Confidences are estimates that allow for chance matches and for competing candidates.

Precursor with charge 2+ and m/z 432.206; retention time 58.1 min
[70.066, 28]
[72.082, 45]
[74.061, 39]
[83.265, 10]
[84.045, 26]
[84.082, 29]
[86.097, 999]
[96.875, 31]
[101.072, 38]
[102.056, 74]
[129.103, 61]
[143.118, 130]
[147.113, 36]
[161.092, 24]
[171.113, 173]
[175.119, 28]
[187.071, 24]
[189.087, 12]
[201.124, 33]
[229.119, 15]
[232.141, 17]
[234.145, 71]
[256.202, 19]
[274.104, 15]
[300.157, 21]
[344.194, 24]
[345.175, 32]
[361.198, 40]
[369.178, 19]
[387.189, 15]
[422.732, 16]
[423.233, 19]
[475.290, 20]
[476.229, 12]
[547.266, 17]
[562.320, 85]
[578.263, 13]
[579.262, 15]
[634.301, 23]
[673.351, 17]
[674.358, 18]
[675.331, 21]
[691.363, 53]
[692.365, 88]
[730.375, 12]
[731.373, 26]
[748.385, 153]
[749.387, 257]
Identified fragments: 175.12 -> y1 +R, 361.20 -> y2 +W, 476.23 -> y3 +D, 547.27 -> y4 +A, 675.33 -> y5 +Q, 189.09 -> b2 +TS, 74.06 -> a1, 161.09 -> a2, 84.05 -> immonium Q-NH3, 101.07 -> immonium Q
Plausible peptides:
1. TSQADWR (90%)
Elemental formula: C36H54N12O13 | Theoretical neutral mass: 862.3933 Da | Matched intensity: 9% | Bond coverage: 5 of 6 | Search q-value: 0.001 | Stretches of unproven order: T1-S2
Likely interfering peptide: LGESLQSK, 2+, precursor 431.24. Ions: 147.11 -> y1, 171.11 -> b2, 234.15 -> y2, 300.16 -> b3, 387.19 -> b4, 475.29 -> y4, 562.32 -> y5, 691.36 -> y6, 748.39 -> y7

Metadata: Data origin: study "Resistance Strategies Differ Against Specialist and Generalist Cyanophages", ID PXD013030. Conditions of this sample: organism: Synechococcus; treatment: cyanophage infection. Digestion was done with trypsin. Instrument and fragmentation method: Q Exactive, HCD.